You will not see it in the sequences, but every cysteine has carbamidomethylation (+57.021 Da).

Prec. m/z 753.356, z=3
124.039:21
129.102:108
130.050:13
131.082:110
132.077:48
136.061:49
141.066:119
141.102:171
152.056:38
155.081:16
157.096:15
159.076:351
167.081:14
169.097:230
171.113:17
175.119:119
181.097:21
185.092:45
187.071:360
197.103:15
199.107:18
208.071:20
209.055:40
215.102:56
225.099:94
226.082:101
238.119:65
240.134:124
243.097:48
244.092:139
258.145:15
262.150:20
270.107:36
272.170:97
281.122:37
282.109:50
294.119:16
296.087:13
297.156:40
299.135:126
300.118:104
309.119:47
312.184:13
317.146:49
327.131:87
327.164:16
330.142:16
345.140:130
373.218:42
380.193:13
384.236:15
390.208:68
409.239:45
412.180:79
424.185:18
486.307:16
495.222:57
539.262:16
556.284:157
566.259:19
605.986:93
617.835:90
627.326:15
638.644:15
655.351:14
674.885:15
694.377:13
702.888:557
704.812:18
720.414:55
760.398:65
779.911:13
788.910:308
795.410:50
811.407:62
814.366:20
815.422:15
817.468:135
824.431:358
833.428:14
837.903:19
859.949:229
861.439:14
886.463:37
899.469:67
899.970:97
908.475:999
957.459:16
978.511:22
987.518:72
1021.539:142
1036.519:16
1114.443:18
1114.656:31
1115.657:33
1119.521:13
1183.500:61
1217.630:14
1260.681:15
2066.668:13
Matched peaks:
mz,ion
175.119,y1 +R
262.150,y2 +S
390.208,y3 +Q
1119.521,y10
837.903,y16^2
957.459,y19^2 +PAA
187.071,b2 +GE
244.092,b3 +G
345.140,b4 +T
270.107,y4-18^2
556.284,y5-98
811.407,y8-98
1021.539,y10-98
617.835,y12-98^2
702.888,y14-98^2
760.398,y15-98^2
788.910,y16-98^2
824.431,y17-98^2
859.949,y18-98^2
908.475,y19-98^2
987.518,y21-98^2
226.082,b3-18
327.131,b4-18
424.185,b5-18
495.222,b6-18
566.259,b7-18
159.076,a2
317.146,a4
141.102,PA-28 internal
155.081,GP internal
169.097,PA internal
171.113,GL internal
181.097,TP-18 internal
199.107,TP internal
240.134,PAA internal
297.156,PAAG internal
327.164,GTPA internal
384.236,GLGR internal
412.180,PAAGD internal
Proposed peptide: GEGTPAAGDGLGRPLGPTPS(+79.97)QSR, probability 75%; alternatively GEGTPAAGDGLGRPLGPT(+79.97)PSQSR, probability 20%
Source protein: Solute carrier family 12 member 2 (Slc12a2, P55012); Location: 55-77; Organism: Mus musculus; Precursor neutral mass: 2257.046 Da

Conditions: Sample: Mus musculus. The sample: extract: phosphopeptides (titanium dioxide enrichment). Digestion enzyme: trypsin. Data acquired on Q Exactive.